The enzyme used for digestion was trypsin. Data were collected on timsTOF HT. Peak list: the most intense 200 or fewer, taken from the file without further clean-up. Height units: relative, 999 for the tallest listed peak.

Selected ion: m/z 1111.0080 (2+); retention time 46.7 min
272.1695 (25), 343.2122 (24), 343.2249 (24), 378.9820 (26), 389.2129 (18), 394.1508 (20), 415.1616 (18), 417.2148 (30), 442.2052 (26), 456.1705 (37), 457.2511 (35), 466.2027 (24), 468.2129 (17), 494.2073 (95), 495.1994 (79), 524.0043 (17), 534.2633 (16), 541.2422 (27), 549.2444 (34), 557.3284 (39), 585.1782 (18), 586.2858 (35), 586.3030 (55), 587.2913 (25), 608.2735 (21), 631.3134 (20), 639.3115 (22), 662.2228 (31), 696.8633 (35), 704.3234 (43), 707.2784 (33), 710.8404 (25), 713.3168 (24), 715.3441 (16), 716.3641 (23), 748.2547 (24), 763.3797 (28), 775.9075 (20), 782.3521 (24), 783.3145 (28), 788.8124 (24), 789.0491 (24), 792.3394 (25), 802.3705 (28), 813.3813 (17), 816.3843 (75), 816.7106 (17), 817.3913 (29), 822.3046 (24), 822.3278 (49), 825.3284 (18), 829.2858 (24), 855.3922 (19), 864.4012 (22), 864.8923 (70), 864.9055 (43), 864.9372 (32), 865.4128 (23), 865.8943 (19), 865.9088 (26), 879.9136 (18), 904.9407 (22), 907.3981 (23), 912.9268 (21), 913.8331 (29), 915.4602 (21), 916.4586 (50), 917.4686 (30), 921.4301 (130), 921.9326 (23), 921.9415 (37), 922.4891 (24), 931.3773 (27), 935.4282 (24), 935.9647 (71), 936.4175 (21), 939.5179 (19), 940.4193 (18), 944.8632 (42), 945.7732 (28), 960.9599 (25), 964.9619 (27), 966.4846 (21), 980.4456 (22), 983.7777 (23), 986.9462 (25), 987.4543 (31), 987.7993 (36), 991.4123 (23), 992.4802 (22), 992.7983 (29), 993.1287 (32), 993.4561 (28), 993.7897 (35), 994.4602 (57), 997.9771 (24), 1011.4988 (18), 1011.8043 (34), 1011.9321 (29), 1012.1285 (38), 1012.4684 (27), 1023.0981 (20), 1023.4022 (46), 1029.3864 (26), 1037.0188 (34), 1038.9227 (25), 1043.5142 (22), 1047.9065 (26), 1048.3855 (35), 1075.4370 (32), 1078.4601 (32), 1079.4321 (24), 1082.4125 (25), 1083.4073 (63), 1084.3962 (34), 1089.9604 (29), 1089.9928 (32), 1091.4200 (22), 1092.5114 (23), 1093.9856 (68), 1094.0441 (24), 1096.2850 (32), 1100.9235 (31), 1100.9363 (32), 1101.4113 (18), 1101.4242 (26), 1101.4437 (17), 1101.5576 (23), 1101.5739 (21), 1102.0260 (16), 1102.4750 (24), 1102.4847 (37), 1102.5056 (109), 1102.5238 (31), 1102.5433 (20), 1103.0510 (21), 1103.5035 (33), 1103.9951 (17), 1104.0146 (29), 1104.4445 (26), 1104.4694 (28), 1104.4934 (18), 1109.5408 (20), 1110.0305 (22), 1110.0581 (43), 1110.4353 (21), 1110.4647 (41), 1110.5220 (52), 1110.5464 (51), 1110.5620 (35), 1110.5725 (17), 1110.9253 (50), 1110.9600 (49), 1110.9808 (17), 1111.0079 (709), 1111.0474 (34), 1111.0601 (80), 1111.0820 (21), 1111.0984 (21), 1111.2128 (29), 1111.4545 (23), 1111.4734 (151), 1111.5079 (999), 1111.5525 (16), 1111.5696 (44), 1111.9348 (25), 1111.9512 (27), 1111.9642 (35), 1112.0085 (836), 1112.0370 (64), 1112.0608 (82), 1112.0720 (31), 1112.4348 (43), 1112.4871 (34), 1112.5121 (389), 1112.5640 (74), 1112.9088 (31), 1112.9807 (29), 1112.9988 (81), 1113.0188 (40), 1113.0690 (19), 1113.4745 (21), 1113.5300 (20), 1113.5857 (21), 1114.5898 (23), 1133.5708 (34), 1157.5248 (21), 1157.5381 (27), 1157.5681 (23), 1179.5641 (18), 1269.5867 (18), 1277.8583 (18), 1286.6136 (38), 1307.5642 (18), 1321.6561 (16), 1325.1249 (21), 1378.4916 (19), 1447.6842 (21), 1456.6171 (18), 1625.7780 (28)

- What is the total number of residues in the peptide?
  Length: 19 residues.

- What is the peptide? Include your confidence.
  TFMNPC[Carbamidomethyl]ALENQVTEENAPR
Chance of being right: 99%

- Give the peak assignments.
    272.17 y2
  343.21 y3
  457.25 y4
  494.21 b4
  586.29 y5
  587.29 y5 13C
  715.34 y6
  816.38 y7
  817.39 y7 13C
  822.33 b7
  855.39 y15-H2O^2
  864.40 y15^2
  864.91 y15^2 13C
  865.41 y15^2 13C2
  865.91 y15^2 13C3
  912.93 y16-NH3^2
  915.46 y8
  921.43 y16^2
  921.93 y16^2 13C
  935.43 b8
  986.95 y17^2
  987.45 y17^2 13C
  1043.51 y9
  1102.48 prec-NH3^2
  1111.01 prec^2
  1157.57 y10
  1269.59 y11-NH3
  1286.61 y11

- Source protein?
  Glutamate dehydrogenase (NEF87_004432, A0ABY6HZ48), residues 290 to 308.

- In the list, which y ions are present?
  y2, y3, y4, y5, y6, y7, y8, y9, y10, y11, y15, y16 and y17.

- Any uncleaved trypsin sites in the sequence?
  It has none.